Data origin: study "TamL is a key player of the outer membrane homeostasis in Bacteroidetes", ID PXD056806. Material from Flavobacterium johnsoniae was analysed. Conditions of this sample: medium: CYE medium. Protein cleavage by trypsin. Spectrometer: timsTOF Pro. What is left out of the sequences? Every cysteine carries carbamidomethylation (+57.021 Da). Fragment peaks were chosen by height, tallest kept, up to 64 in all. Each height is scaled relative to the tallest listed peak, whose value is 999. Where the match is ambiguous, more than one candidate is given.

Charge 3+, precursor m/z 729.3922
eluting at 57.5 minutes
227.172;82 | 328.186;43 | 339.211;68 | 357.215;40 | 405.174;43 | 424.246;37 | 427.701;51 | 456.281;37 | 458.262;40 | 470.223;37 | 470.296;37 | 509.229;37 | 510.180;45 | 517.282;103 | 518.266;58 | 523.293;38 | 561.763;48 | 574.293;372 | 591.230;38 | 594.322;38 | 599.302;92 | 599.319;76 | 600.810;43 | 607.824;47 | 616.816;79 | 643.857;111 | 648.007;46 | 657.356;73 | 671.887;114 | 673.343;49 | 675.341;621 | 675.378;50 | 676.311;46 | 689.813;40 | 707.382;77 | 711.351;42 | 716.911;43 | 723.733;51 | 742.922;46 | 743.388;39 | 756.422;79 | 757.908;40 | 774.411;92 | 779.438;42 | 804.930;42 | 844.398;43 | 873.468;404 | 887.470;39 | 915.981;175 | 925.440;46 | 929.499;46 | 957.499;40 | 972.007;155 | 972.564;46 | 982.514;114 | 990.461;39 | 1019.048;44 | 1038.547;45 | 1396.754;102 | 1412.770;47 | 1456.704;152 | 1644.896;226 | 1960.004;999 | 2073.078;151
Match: LLEGESQSLKEVVVTGSSAPR
Posterior probability: 99%
Also possible: none
Formula: C93H160N26O34
Error: -1.9 ppm
Bond coverage: 14 of 20
Measured neutral mass: 2185.155 Da
Order not fixed by the main ion series: Q7-S8, K10-E11, S17-R21
Matched peaks: b2 (227.172), internal EVV (328.186), internal KEV (357.215), internal KEVV (456.281), internal SLKE (458.262), internal LKEV (470.296), y5 (517.282), y6 (574.293), b11-NH3(2+) (599.302), b11(2+) (607.824), b12(2+) (657.356), y13(2+) (671.887), y7 (675.341), prec-NH3(3+) (723.733), b14(2+) (756.422), y8 (774.411), y15(2+) (779.438), b8 (844.398), y9 (873.468), y17(2+) (887.470), y18(2+) (915.981), a9 (929.499), b9 (957.499), y19-NH3(2+) (972.007), y10 (972.564), b13 (1412.770), y16 (1644.896), y19 (1960.004), y20 (2073.078)